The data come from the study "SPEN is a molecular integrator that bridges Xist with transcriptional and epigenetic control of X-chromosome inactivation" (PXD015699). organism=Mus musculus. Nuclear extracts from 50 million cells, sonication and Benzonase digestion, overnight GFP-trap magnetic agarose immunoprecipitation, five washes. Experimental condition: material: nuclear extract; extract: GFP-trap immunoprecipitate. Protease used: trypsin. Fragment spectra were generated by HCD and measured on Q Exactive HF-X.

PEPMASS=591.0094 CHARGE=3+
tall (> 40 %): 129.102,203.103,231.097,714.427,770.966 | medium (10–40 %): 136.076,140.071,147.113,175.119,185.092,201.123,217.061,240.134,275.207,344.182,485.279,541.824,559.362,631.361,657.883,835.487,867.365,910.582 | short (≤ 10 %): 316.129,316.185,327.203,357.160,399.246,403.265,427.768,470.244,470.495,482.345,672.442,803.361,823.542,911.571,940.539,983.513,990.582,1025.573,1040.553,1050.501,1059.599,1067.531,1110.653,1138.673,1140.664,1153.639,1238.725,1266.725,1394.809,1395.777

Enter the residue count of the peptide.
A total of 15 residues.

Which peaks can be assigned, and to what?
203.10 → a2
770.97 → y13²⁺
231.10 → b2
129.10 → y1-H2O
714.43 → y12²⁺
147.11 → y1
657.88 → y11²⁺
631.36 → y5
185.09 → int(SP)
275.21 → y2
344.18 → b3
835.49 → y14²⁺
201.12 → int(LS)
357.16 → int(PMQ)
403.27 → y3
316.19 → y5²⁺
940.54 → b8
482.35 → int(LIVR)
1140.66 → b10

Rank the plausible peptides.
#1 TELIVRVELSPMQKK: 0.99

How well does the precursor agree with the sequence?
-0.5 ppm, based on a calculated m/z of 591.0097.

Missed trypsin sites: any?
The number of missed sites is 2: after R6 and K14.